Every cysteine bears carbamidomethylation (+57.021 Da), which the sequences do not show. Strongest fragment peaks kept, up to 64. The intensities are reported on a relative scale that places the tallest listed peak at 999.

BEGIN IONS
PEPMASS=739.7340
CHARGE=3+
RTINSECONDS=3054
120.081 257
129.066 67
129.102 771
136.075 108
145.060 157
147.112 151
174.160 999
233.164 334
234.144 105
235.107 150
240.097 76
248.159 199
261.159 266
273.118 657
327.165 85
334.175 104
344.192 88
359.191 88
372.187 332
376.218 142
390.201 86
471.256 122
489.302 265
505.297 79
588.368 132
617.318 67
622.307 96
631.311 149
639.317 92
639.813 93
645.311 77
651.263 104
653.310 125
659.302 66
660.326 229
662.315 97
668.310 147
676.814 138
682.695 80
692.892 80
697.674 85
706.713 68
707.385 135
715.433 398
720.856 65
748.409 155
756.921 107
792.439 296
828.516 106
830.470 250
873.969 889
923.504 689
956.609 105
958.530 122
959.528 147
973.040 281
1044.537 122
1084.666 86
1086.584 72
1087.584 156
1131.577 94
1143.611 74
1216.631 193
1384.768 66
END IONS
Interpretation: SGQVVYAQNADQKLPIASLSK (prob. 0.99)
Modifications: none
Formula: C97H161N27O32
Precursor mass error: +0.0 ppm
Explained intensity: 50%
Bonds covered: 14 of 20
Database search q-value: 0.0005
Peak assignments:
- y1-H2O, 129.102
- imm(Y), 136.075
- b2, 145.060
- y1, 147.112
- y2, 234.144
- internal YA, 235.107
- b3, 273.118
- internal VYA, 334.175
- a4, 344.192
- internal ASLS, 359.191
- b4, 372.187
- b5, 471.256
- y5, 505.297
- y13 2+, 692.892
- y7, 715.433
- y14-NH3 2+, 748.409
- y14 2+, 756.921
- y15 2+, 792.439
- y8, 828.516
- y16 2+, 873.969
- y17 2+, 923.504
- y9, 956.609
- y18 2+, 973.040
- y10, 1084.666
- y13, 1384.768
Another precursor seems to contribute: FLEQQNQVLQTK, charge 2, m/z 738.40; its peaks: y2 248.159, b2 261.159, y3 376.218, b3 390.201, y4 489.302, y5 588.368, y7 830.470, y8 958.530, y9 1086.584

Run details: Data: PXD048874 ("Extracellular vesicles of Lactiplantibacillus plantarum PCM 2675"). Recorded for this sample: organism: Lactiplantibacillus plantarum; strain: PCM 2675; material: extracellular vesicles; medium: MRS agar. Digest: trypsin. Recorded on Q Exactive HF.